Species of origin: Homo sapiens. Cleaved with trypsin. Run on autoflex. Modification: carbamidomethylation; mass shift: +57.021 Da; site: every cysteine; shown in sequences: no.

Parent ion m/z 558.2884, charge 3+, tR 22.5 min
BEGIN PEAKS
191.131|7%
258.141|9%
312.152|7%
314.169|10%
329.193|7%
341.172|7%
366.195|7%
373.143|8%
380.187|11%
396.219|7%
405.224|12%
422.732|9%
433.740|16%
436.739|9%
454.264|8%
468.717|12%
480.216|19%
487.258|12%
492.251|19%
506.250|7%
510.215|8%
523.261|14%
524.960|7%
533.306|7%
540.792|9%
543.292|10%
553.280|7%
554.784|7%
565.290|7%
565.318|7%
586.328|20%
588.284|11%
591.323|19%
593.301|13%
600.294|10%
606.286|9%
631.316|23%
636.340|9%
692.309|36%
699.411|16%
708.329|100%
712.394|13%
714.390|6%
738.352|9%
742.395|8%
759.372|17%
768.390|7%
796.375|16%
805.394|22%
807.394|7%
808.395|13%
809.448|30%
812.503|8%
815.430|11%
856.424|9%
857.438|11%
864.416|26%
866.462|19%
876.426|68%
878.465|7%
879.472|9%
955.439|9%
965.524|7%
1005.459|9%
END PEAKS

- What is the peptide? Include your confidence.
  HVQDIDVGPTHVVEK
Est. probability: 0.99

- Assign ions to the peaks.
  {"258.141": "y2-H2O+", "396.219": "y7-H2O++", "405.224": "y7++", "433.740": "y8++", "480.216": "b4+", "540.792": "y10++", "593.301": "b5+", "600.294": "b11++", "708.329": "b6+", "712.394": "y6+", "768.390": "y14++", "807.394": "b7+", "809.448": "y7+", "864.416": "b8+", "866.462": "y8+", "965.524": "y9+"}

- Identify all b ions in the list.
  b4, b5, b6, b7, b8 and b11.

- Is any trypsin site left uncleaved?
  None present.

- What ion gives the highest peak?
  That's b6+ at m/z 708.329, in other words the first 6 residues (HVQDID), charge 1+.

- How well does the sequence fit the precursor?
  Calculation gives m/z 558.2933, hence an error of -8.8 ppm.